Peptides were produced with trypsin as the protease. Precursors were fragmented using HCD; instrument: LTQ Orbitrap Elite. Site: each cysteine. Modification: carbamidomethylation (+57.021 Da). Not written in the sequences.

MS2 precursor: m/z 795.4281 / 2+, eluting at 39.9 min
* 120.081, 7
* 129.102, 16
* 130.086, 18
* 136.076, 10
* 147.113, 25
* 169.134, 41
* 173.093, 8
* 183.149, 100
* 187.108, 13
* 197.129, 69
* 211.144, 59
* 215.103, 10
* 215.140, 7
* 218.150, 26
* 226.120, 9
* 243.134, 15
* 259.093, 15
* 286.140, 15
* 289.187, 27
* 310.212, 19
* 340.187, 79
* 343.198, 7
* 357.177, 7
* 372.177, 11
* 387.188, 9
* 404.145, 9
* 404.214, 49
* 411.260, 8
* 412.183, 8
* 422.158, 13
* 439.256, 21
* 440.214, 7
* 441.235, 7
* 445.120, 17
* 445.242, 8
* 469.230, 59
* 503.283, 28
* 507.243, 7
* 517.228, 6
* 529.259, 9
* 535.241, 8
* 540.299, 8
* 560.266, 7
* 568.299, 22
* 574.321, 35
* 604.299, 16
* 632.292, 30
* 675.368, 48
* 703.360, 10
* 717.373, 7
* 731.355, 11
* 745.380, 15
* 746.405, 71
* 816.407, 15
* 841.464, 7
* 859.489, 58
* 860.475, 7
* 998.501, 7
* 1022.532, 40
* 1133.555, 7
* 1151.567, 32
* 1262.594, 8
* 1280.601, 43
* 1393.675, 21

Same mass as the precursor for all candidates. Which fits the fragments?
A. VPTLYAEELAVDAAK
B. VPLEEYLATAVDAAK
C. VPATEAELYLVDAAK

Chosen: B (VPLEEYLATAVDAAK). b and y ions with a match: 8 for A, 14 for B and 6 for C.

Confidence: 0.99
Marked peaks:
183.15  int PL-CO
340.19  int PLE
746.41  y_8
197.13  b_2
469.23  int PLEE
211.14  int PL
859.49  y_9
404.21  y_4
675.37  y_7
169.13  a_2
574.32  y_6
632.29  int PLEEY
503.28  y_5
289.19  y_3
218.15  y_2
147.11  y_1
568.30  b_5
439.26  b_4
310.21  b_3
130.09  y_1-NH3
129.10  y_1-H2O
745.38  int PLEEYL
259.09  int EE
286.14  int AVD
243.13  int LE
187.11  int VD-CO
422.16  int EEY
372.18  int LEE
731.36  b_6
215.10  int VD
136.08  Imm-Y
404.15  int EEY-H2O
387.19  y_4-NH3
411.26  a_4
535.24  int LEEY
173.09  int AT
540.30  a_5
215.14  int LE-CO
343.20  int ATAV
357.18  int AVDA